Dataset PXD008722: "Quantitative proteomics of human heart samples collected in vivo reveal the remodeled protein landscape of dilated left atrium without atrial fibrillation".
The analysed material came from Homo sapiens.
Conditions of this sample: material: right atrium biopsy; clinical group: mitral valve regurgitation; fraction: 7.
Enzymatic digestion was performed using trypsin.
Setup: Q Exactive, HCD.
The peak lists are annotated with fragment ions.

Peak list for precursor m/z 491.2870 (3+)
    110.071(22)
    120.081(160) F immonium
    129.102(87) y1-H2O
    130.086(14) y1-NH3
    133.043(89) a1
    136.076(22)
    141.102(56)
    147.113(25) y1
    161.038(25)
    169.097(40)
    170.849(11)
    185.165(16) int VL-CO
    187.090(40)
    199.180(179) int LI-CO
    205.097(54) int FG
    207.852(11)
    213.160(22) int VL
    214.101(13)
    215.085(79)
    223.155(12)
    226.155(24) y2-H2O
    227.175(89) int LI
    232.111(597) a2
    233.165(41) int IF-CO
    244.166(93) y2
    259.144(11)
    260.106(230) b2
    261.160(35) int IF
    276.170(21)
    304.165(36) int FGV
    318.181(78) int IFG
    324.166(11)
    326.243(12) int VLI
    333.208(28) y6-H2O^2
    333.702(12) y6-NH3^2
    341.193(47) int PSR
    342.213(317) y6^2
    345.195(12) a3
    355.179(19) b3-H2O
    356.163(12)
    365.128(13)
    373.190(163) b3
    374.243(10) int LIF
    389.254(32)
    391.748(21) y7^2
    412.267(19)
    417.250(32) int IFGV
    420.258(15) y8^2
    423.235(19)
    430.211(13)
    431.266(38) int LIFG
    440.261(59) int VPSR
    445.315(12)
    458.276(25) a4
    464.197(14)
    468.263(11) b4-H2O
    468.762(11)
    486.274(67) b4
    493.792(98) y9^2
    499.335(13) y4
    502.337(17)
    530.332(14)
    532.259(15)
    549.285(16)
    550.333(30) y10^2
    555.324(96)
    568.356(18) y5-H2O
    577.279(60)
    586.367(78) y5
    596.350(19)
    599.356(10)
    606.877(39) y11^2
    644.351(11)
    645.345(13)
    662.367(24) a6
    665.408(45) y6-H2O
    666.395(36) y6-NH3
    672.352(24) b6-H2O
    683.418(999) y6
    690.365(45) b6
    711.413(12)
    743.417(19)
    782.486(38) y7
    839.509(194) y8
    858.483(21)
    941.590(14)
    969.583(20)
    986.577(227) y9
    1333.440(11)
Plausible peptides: {"C[Carbamidomethyl]VLIFGVPSRVPK": 0.99}
Formula: C68H114N18O16S
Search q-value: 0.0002
Source protein: Delta-aminolevulinic acid dehydratase (ALAD, P13716)
Organism: Homo sapiens
Neutral mass: 1470.839 Da